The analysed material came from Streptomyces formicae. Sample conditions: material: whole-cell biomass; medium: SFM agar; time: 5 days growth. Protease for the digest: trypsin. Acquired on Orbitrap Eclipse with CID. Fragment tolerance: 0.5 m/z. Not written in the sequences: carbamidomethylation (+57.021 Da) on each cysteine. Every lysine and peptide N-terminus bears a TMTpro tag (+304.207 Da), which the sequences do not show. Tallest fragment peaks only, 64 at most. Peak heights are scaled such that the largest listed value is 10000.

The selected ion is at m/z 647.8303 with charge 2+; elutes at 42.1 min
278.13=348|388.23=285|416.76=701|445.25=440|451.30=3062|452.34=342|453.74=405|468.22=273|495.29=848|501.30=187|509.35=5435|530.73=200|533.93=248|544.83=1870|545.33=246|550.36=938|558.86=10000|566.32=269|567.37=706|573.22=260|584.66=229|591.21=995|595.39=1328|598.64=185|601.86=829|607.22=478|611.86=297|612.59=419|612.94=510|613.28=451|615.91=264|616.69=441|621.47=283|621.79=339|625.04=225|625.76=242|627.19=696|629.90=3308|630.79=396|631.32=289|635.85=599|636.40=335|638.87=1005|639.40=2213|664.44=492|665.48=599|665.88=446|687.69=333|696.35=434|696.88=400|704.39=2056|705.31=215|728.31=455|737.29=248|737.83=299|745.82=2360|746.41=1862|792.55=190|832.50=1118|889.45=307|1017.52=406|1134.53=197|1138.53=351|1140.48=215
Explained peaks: [(278.13, "y2 +VC"), (591.21, "y5 +QGQ"), (728.31, "y6 +H"), (468.22, "b1 +Y"), (567.37, "b2 +V"), (704.39, "b3 +H"), (832.50, "b4 +Q"), (889.45, "b5 +G"), (1017.52, "b6 +Q"), (509.35, "b6²⁺"), (558.86, "b7²⁺ +V"), (388.23, "y3-H2O"), (573.22, "y5-H2O"), (550.36, "b2-NH3 or b7-NH3²⁺"), (638.87, "precursor-H2O²⁺"), (705.31, "b3 M+1")]
Peptide matches:
1) YVHQGQVC	99%
Formula: C50[13C]7H88N14[15N]2O16S | Calculated monoisotopic mass: 1293.6460 Da | Precursor mass error: +0.0 ppm | Intensity explained: 44% | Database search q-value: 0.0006 | Species: Streptomyces formicae | Neutral mass: 1293.646 Da | Specificity: one end was not made by the enzyme